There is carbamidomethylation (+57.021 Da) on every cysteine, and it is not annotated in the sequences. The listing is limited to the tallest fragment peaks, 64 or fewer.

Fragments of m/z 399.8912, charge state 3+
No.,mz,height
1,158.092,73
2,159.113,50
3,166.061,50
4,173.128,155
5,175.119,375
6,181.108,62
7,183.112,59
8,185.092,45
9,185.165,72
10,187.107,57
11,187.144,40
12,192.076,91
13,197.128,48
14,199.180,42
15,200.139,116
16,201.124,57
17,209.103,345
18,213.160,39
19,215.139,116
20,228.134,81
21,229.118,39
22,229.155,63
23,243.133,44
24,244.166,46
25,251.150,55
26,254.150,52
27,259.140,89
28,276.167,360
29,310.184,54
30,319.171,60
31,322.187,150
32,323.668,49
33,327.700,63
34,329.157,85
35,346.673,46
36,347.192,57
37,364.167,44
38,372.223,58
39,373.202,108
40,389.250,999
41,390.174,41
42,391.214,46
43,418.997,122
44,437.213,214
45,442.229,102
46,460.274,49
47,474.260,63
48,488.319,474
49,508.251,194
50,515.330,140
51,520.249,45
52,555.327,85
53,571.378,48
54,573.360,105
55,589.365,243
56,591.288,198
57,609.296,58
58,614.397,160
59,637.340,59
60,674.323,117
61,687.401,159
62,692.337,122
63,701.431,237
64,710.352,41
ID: AHLDATTVLTR
Estimated confidence: confident
Modified residues: none
Molecular formula: C51H88N16O17
Monoisotopic mass: 1196.6513 Da
Bonds covered: 9 of 10
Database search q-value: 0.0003
Protein match: ATP synthase subunit beta (atpD, O67828)
Protein positions: 328-338
Organism: Aquifex aeolicus
Assigned peaks:
158.092,y(1)-NH3
173.128,int(TV-CO)
175.119,y(1)
181.108,a(2)
183.112,int(TV-H2O)
185.165,int(VL-CO)
187.144,int(LT-CO)
197.128,int(LT-H2O)
201.124,int(TV)
209.103,b(2)
213.160,int(VL)
215.139,int(LT)
229.118,int(LD)
251.150,int(HL)
259.140,y(2)-NH3
276.167,y(2)
322.187,b(3)
346.673,b(7)-H2O++
372.223,y(3)-NH3
389.250,y(3)
437.213,b(4)
488.319,y(4)
508.251,b(5)
589.365,y(5)
591.288,b(6)-H2O
609.296,b(6)
692.337,b(7)-H2O
710.352,b(7)

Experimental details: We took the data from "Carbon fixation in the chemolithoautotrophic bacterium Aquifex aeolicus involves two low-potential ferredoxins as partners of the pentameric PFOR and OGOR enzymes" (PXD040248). The sample originates from Aquifex aeolicus. The sample: strain: VF5; material: cells; medium: SME mineral medium with thiosulfate under H2/CO2; time: late exponential phase; extract: total protein extract (5% SDS), S-Trap digestion. The enzyme used for digestion was trypsin. Recorded with HCD fragmentation (instrument: Q Exactive).